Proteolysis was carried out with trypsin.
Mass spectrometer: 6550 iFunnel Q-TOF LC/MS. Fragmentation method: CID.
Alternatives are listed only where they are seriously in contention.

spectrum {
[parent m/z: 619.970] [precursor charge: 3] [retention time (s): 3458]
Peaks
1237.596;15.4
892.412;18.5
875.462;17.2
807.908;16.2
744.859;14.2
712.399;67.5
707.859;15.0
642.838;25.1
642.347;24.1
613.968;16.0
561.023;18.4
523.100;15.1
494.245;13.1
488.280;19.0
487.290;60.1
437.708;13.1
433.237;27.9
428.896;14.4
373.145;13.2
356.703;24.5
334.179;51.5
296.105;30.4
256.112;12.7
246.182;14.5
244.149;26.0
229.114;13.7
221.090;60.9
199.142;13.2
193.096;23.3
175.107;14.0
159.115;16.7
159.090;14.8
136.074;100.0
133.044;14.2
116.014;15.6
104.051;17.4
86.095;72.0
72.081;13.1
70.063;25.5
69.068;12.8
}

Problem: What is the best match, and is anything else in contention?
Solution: GYIVGMTTC[Carbamidomethyl]YPQPGSVK 0.99

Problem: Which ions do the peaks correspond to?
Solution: {"136.074": "imm. Y", "86.095": "imm. L/I", "712.399": "y7+", "221.090": "b2+", "487.290": "y5+", "334.179": "b3+", "433.237": "b4+", "244.149": "y5++", "70.063": "imm. P", "356.703": "y7++", "193.096": "a2+", "892.412": "y16-NH3++", "104.051": "imm. M", "875.462": "y8+", "613.968": "p-H2O+++", "1237.596": "y11+", "246.182": "y2+", "133.044": "imm. C(cam)", "72.081": "imm. V"}